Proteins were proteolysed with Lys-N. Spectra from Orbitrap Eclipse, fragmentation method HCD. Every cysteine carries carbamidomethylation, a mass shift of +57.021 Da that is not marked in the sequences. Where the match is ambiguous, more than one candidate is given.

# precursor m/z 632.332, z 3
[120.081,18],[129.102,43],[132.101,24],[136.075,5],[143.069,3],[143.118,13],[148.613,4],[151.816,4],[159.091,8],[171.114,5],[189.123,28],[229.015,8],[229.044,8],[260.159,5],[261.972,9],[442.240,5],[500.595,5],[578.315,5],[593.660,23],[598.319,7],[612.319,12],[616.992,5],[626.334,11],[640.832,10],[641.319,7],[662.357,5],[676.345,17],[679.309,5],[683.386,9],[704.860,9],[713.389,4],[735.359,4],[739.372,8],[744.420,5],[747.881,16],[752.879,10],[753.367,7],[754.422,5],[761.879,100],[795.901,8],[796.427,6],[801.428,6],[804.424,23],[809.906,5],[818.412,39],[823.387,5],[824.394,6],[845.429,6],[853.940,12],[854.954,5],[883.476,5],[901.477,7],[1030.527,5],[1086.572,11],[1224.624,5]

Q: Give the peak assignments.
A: 132.101 [y1+ +L], 189.123 [y2+ +G], 260.159 [y3+ +A], 442.240 [b4+], 683.386 [b6+ +LQ], 754.422 [b7+ +A], 901.477 [b8+ +F], 1086.572 [b10+ +QG], 612.319 [b11++ +H], 640.832 [b12++ +G], 676.345 [b13++ +A], 704.860 [b14++ +G], 761.879 [b15++ +N], 818.412 [b16++ +L], 853.940 [b17++ +A], 171.114 [y2-H2O+], 598.319 [y7-NH3+], 883.476 [b8-H2O+], 752.879 [b15-H2O++], 753.367 [b15-NH3++], 809.906 [b16-NH3++], 845.429 [b17-NH3++], 626.334 [prec-H2O+++], 120.081 [imm. F]

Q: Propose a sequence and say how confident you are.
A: RIGDLQAFQGHGAGNLAGL [99%]

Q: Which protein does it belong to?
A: Amino acid transporter heavy chain SLC3A2 (SLC3A2, P08195), residues 226 to 244.

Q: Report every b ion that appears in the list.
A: b4, b6, b7, b8, b10, b11, b12, b13, b14, b15, b16 and b17.